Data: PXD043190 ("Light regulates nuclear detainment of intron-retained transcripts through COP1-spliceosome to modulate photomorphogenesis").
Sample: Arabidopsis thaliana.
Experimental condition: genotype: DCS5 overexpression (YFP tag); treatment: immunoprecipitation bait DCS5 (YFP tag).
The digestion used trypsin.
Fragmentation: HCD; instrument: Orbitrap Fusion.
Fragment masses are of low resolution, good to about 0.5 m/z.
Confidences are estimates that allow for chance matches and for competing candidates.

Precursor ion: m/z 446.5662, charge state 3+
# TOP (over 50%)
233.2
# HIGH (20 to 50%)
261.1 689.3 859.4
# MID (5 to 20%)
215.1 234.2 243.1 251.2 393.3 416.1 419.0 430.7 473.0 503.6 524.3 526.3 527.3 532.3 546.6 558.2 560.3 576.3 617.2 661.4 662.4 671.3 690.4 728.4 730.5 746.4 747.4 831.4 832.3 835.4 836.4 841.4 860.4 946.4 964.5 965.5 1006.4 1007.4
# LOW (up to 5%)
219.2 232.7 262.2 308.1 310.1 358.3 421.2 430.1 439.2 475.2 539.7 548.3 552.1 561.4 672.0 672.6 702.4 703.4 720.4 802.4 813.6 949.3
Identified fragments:
219.2 y2
233.2 a2
243.1 b2-H2O
261.1 b2
526.3 y5
560.3 b10++
617.2 b11++
720.4 y7
835.4 y8
949.3 b8
964.5 y9
965.5 y9 iso1
Likeliest peptide: IFLEDGHHIGIS (secure)
Modified residues: none | Precursor error: -0.6 ppm | Matched intensity: 32% | Cleavages seen: 8 of 11 | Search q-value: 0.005 | Measured neutral mass: 1336.677 Da | Termini: one end was not made by the enzyme | Residues the ladder does not order: I1-F2, G6-H7, I9-G10